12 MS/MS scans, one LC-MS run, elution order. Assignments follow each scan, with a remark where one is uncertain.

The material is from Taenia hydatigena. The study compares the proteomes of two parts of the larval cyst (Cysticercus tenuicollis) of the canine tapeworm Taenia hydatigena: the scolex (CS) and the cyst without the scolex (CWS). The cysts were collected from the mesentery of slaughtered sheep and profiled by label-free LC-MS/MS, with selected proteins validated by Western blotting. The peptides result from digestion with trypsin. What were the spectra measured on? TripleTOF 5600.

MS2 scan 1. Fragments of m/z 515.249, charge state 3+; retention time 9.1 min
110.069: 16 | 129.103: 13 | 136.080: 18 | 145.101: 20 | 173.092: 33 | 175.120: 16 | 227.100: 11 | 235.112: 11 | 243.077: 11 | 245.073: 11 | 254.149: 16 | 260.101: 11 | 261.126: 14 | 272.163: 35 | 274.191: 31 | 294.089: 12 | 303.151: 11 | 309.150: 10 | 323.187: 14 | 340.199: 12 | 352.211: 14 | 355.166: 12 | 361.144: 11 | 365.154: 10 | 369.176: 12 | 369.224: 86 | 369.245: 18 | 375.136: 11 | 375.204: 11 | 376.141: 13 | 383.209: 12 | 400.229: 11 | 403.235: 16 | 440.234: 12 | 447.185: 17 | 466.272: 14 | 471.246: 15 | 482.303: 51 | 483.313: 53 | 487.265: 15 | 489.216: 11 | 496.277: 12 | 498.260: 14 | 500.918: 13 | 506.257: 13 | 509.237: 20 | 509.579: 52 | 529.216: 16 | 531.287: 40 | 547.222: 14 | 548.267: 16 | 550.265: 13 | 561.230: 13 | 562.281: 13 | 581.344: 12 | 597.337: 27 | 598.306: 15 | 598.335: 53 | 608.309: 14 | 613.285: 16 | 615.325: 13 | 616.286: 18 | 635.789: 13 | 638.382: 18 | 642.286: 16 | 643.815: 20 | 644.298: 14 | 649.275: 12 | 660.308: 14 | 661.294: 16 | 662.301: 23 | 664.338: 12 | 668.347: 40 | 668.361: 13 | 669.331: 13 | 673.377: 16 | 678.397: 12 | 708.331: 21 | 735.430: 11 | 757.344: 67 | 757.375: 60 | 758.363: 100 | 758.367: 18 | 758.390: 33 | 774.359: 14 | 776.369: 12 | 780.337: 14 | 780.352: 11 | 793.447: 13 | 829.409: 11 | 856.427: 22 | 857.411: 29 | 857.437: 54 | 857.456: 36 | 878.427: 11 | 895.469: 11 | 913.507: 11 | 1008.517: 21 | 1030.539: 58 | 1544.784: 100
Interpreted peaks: {"y1": 175.120, "y2": 274.191, "y3": 403.235, "y4": 531.287, "y5": 668.347, "y7": 895.469, "y11^2": 708.331, "b5": 649.275, "b10^2": 635.789, "y6-H2O^2": 375.204, "b2-NH3": 227.100, "b3-H2O": 355.166, "p-NH3^3": 509.579, "imm(H)": 110.069}
Ranking:
1. KDEFEQVHQEVR, probability 0.75

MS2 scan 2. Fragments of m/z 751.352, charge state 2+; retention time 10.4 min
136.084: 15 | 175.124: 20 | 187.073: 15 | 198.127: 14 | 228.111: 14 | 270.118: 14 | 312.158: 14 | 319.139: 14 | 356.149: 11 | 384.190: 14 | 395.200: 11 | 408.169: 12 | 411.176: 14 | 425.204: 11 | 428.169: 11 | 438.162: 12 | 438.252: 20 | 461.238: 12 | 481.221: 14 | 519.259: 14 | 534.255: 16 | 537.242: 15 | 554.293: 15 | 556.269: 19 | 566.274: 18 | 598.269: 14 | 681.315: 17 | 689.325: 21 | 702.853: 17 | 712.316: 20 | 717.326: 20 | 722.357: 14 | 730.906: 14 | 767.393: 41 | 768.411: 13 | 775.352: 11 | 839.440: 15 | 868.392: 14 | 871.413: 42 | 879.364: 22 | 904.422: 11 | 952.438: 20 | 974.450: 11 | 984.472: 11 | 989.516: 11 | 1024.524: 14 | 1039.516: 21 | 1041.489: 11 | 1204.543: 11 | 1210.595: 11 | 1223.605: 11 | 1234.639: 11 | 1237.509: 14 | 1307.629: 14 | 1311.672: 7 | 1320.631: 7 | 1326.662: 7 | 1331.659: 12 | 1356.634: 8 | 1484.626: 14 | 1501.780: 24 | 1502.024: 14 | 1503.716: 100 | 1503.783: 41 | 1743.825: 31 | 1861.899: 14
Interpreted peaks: nothing assigned
Ranking: unknown

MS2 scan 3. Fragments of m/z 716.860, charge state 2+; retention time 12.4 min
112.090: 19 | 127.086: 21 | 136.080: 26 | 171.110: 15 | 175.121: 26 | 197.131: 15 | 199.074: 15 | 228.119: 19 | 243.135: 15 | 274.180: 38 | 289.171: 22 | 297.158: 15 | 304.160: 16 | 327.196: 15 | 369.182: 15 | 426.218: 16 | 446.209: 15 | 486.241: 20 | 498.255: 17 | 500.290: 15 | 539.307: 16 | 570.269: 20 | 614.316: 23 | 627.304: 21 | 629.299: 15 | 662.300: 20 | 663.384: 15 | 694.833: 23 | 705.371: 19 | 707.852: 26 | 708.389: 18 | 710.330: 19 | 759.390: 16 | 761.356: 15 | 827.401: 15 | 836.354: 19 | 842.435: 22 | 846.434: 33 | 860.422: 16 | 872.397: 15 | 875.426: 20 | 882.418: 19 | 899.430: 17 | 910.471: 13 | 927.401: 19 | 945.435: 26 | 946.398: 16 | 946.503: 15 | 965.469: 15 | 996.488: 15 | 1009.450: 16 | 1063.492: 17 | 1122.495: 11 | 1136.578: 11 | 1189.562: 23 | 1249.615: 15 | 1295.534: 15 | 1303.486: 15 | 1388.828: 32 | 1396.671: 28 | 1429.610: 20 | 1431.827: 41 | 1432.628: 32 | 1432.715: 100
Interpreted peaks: nothing assigned
Ranking: unknown

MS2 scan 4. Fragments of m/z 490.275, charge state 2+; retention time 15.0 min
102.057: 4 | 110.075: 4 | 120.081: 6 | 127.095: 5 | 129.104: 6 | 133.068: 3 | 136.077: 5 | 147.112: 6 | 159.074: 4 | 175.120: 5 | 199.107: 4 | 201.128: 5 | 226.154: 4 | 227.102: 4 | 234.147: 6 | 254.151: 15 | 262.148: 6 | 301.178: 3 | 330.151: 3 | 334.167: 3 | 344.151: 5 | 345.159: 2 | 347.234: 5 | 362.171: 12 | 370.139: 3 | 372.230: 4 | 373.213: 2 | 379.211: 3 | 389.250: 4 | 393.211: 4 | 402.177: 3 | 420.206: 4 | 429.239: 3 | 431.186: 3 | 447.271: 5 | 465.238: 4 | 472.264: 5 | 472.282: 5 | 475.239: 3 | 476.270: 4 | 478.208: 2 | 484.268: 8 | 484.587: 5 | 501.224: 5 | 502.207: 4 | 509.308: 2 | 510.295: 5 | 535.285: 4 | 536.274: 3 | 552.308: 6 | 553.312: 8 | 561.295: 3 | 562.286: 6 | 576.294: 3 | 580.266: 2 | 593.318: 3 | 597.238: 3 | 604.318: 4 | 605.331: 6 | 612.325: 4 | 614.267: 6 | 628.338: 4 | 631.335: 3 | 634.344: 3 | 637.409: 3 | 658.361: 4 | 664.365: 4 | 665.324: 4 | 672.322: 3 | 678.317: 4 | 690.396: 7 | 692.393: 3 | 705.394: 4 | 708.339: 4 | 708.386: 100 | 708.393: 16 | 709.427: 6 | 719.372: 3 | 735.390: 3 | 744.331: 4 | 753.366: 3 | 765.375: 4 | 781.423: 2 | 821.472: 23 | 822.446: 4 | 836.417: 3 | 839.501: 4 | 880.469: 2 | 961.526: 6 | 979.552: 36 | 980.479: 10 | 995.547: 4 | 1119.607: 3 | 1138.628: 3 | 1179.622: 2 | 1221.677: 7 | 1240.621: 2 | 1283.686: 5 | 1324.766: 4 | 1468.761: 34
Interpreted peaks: {"y1": 147.112, "y2": 234.147, "y3": 347.234, "y4": 510.295, "y6": 708.393, "y7": 821.472, "b2": 159.074, "y1-H2O": 129.104, "y5-H2O": 593.318, "b3-H2O": 254.151, "p": 979.552, "imm(Y)": 136.077}
Ranking:
1. ASLPTYISK, probability 0.85
Calculated monoisotopic mass: 978.5386 Da; Bond coverage: 6 of 8

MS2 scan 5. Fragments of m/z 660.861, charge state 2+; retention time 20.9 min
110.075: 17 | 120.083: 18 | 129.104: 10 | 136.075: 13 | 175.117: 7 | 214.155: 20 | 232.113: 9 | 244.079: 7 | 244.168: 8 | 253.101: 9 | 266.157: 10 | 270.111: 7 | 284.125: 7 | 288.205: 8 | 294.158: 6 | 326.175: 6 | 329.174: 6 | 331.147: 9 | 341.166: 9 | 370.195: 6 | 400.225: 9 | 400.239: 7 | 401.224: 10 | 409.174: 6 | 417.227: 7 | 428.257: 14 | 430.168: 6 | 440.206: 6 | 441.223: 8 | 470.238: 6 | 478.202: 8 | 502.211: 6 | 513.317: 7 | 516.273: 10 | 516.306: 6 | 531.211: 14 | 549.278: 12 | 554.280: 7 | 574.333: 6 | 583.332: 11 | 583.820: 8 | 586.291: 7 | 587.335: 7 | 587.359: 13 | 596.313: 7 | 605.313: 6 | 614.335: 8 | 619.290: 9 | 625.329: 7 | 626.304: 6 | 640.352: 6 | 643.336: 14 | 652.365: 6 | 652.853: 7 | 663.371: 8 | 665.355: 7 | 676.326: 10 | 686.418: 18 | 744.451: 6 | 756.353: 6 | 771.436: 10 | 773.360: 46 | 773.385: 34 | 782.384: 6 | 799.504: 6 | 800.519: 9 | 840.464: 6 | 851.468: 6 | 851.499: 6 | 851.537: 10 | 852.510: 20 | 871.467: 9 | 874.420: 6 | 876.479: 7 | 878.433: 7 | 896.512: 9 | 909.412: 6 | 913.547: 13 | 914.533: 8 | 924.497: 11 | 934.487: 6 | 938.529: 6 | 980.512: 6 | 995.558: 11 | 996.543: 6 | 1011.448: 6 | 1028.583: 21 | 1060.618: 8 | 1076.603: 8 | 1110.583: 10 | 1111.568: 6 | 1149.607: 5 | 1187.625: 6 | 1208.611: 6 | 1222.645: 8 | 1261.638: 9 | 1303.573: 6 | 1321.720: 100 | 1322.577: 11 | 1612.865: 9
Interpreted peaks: {"y1": 175.117, "y4": 400.225, "y5": 513.317, "y8": 851.499, "y9": 938.529, "y10": 995.558, "y11": 1110.583, "b3": 326.175}
Ranking:
1. LPDGSPLQIGPAR, probability 0.75

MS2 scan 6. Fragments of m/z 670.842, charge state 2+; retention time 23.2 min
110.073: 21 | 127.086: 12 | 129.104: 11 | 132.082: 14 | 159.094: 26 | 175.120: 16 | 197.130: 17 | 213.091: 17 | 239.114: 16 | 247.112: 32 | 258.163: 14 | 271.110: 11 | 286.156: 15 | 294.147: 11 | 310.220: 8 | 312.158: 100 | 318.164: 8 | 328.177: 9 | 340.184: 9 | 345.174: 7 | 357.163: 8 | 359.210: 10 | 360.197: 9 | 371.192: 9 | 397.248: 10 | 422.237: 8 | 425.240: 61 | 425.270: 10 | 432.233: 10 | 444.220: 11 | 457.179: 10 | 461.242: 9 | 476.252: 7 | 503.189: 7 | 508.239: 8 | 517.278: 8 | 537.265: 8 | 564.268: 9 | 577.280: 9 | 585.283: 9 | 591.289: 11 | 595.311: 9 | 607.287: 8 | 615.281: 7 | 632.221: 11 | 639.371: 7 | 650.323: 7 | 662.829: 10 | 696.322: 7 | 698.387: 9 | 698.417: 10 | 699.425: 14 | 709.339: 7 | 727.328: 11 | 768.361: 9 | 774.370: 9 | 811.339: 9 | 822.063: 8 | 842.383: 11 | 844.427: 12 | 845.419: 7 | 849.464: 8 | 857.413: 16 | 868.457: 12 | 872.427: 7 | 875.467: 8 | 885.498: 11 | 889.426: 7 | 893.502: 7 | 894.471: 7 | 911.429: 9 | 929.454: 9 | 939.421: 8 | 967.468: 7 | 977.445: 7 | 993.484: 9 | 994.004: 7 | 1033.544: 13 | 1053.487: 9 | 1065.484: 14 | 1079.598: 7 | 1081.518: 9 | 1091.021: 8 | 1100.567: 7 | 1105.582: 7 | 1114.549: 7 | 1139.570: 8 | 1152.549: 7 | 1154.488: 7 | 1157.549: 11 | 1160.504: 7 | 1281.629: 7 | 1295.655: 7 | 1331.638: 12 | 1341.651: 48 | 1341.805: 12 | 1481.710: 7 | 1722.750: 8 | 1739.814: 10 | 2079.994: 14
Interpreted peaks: nothing assigned
Ranking: no confident match

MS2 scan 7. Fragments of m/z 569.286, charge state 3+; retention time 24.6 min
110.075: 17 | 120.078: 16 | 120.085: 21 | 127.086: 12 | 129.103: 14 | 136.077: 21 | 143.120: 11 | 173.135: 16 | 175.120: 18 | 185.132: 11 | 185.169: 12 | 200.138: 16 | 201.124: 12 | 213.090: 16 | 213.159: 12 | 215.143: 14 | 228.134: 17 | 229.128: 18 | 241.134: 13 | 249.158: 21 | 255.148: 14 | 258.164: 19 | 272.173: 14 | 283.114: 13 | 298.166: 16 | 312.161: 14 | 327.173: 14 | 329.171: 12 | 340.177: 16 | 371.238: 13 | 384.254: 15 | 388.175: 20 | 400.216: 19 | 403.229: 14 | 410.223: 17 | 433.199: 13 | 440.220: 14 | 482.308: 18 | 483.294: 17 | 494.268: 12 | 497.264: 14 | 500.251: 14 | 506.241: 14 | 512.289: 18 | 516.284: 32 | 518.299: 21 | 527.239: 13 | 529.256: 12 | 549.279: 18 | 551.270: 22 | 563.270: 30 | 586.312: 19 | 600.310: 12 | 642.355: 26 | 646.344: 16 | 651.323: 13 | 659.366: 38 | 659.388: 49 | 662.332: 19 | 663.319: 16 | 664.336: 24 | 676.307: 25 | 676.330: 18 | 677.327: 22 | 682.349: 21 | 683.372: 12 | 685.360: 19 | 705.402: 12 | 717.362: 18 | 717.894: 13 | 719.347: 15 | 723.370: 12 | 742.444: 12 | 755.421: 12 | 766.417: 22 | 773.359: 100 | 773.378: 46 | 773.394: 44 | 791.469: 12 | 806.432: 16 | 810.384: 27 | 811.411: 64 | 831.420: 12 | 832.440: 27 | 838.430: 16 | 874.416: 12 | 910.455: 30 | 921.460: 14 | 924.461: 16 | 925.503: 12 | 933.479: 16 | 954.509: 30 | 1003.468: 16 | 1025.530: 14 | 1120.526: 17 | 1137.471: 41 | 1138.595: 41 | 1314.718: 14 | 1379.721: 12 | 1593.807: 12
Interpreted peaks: nothing assigned
Ranking: not identified

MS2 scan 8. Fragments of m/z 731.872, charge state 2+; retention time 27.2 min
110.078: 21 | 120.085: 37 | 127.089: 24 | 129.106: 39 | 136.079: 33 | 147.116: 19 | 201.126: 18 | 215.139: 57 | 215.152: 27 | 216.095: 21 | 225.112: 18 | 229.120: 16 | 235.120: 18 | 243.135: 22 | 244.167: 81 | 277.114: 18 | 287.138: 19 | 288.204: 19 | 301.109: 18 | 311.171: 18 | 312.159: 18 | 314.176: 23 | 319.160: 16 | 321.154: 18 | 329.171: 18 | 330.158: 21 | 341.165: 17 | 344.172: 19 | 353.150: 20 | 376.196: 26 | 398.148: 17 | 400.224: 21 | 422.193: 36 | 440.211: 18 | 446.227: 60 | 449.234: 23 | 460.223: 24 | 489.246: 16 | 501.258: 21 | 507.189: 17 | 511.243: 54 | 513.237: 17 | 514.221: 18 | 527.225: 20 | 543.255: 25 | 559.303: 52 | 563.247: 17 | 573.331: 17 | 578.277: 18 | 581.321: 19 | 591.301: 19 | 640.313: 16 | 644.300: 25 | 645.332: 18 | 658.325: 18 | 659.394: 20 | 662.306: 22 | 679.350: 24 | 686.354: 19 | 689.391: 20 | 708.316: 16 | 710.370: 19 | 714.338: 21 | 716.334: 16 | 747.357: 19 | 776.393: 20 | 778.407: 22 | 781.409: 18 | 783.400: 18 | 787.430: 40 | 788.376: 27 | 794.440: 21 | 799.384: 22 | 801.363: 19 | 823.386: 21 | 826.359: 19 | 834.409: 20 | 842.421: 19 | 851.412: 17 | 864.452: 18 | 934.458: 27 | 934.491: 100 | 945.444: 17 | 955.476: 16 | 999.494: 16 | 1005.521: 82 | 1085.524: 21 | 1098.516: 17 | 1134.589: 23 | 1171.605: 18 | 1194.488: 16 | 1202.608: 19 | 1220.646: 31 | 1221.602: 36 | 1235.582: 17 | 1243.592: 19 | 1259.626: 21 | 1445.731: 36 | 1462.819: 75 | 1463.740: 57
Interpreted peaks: {"y2": 244.167, "y4": 446.227, "y5": 559.303, "y7": 787.430, "y8": 934.491, "y9": 1005.521, "b2": 243.135, "y11-H2O": 1202.608, "b3-H2O": 312.159, "b4-H2O": 440.211, "b5-H2O": 511.243, "b6-H2O": 658.325, "a2": 215.139, "internal-SQA": 287.138}
Ranking:
1. EISQAFEVLSDPK, probability 0.95
Calculated monoisotopic mass: 1461.7351 Da; Bond coverage: 7 of 12

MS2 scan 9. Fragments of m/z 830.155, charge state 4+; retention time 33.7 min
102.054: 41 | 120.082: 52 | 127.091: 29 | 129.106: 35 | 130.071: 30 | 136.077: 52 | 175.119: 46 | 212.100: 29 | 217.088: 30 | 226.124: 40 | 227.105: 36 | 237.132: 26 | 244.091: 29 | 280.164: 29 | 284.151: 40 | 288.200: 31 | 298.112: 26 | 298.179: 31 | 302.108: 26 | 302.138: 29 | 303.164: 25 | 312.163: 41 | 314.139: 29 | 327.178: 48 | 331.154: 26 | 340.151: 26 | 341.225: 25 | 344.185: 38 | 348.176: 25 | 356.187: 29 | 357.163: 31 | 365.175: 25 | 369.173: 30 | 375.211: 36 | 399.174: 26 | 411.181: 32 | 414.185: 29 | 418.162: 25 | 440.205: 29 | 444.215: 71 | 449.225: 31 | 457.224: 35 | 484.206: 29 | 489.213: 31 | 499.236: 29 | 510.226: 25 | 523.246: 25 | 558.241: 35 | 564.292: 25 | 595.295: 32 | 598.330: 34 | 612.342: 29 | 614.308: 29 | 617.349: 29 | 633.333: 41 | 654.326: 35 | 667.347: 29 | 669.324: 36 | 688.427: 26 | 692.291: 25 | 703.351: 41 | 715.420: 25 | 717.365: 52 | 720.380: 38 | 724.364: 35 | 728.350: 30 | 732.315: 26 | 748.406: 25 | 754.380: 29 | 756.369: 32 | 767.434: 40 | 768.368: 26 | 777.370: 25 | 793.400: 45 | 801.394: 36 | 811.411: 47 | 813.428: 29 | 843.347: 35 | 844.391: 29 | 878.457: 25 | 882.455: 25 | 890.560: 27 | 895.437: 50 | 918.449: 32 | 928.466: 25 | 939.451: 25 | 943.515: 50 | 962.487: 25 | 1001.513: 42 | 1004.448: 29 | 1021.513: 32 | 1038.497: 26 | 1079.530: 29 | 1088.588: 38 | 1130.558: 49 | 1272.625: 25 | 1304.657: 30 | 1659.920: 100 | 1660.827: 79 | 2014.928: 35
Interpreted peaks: nothing assigned
Ranking: no reliable match

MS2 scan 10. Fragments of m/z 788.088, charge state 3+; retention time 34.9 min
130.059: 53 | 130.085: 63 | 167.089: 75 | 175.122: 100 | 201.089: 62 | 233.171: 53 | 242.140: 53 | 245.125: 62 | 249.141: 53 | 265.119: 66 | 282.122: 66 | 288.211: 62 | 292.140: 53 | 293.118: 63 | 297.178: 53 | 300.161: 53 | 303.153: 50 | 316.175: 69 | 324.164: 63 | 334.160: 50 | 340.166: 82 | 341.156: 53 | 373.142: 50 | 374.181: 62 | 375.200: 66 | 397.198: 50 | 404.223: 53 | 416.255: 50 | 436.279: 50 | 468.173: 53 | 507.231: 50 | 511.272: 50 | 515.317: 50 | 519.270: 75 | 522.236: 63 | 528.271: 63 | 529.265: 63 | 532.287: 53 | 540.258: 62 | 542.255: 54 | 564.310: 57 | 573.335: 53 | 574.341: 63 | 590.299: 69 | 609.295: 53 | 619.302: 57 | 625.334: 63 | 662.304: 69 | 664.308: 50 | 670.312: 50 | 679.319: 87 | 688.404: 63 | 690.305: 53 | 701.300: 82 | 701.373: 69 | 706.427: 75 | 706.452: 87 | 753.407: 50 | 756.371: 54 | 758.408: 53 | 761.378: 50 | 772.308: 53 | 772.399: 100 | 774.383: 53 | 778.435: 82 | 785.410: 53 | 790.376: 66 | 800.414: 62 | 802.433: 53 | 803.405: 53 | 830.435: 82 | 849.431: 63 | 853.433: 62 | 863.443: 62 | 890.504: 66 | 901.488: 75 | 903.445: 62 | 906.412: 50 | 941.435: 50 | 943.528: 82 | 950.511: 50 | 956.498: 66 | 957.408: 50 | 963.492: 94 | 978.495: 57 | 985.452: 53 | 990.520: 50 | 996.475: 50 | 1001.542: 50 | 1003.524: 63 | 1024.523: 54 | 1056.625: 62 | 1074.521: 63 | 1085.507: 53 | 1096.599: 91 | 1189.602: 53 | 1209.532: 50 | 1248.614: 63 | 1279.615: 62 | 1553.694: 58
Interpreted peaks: nothing assigned
Ranking: no confident match

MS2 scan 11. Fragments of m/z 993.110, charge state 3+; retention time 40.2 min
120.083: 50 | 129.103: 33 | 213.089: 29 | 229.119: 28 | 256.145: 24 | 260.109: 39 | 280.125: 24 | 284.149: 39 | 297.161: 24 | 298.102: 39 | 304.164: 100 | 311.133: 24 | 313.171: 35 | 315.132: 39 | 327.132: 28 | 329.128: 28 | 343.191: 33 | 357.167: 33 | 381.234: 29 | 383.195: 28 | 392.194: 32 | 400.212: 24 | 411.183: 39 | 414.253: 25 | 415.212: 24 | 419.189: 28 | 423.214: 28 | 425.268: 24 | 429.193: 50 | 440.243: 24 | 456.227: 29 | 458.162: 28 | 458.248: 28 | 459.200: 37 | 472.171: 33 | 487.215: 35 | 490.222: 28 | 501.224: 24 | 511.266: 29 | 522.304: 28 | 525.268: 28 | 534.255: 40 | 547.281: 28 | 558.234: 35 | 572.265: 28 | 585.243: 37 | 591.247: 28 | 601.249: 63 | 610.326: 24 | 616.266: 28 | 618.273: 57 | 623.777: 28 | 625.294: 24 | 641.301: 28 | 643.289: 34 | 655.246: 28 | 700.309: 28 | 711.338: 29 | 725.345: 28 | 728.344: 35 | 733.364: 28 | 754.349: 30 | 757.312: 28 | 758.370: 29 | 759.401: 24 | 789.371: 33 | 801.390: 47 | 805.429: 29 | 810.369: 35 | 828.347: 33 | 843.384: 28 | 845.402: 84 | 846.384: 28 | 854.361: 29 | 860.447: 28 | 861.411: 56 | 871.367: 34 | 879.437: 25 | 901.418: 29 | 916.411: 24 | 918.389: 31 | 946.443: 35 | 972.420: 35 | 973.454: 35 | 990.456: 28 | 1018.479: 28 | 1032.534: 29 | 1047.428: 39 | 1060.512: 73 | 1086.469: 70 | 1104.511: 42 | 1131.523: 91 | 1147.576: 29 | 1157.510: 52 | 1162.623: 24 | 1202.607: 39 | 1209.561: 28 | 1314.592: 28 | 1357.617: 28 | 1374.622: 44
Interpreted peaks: nothing assigned
Ranking: no peptide assigned

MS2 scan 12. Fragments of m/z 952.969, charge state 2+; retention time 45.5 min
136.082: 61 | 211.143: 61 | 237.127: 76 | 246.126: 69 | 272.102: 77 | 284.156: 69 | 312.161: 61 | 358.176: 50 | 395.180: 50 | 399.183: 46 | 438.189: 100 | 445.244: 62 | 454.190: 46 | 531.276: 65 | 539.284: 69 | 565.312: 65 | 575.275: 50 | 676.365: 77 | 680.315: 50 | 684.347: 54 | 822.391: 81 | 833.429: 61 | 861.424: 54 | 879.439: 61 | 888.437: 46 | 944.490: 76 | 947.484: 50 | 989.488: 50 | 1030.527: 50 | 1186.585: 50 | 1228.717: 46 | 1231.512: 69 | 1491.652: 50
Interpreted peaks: nothing assigned
Ranking: unassigned